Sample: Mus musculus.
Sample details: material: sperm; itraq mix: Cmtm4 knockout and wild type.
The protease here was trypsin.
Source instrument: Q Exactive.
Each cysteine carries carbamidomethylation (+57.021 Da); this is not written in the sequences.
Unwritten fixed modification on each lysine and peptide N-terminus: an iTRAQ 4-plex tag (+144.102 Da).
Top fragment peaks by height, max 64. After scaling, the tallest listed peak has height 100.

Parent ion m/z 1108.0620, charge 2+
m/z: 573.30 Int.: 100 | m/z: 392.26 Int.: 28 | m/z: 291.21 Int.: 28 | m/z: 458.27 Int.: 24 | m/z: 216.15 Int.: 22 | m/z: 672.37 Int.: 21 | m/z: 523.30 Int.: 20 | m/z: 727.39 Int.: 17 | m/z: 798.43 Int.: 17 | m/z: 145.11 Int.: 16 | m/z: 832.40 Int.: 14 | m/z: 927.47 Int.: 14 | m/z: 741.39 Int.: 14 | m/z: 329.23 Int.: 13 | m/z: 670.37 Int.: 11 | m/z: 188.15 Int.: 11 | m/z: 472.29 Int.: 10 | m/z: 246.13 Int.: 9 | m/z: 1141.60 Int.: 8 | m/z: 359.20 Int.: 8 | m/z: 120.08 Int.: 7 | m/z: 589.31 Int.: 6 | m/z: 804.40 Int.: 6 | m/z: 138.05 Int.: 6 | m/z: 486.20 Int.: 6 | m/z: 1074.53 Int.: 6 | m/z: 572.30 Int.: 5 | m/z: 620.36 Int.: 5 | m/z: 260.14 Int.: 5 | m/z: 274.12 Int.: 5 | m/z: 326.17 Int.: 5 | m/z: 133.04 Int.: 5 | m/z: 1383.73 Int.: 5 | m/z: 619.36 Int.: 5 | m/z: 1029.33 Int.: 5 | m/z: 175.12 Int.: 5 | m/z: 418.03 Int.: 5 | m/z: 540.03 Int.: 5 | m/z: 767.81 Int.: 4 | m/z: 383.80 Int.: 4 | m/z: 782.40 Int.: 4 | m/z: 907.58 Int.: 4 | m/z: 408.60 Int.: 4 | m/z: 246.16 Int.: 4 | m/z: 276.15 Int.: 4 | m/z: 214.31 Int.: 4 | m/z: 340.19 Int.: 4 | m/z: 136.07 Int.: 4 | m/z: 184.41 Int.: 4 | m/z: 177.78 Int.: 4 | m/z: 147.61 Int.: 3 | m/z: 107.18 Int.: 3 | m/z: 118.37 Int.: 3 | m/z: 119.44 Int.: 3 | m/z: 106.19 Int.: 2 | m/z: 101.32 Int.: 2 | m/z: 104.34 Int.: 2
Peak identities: b4 at 573.30 | y2 at 392.26 | y1 at 291.21 | b3 at 458.27 | b1 at 216.15 | b5 at 672.37 | y3 at 523.30 | y5 at 727.39 | y6 at 798.43 | tag ion at 145.11 | b6 at 832.40 | y7 at 927.47 | b2 at 329.23 | y4 at 670.37 | a1 at 188.15 | internal CI-CO at 246.13 | y9 at 1141.60 | immonium F at 120.08 | a6 at 804.40 | b8 at 1074.53 | internal CI at 274.12 | immonium C(cam) at 133.04 | y11 at 1383.73
Putative IDs:
1. ALEDVCIETIEAGFMTK - 0.99
Modifications: only the fixed ones
Formula: C91[13C]6H159N21[15N]2O31S2
Error: -2.8 ppm
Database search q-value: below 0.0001
Species: Mus musculus
Observed mass: 2214.109 Da
Residues the ladder does not order: I7-E8, T9-I10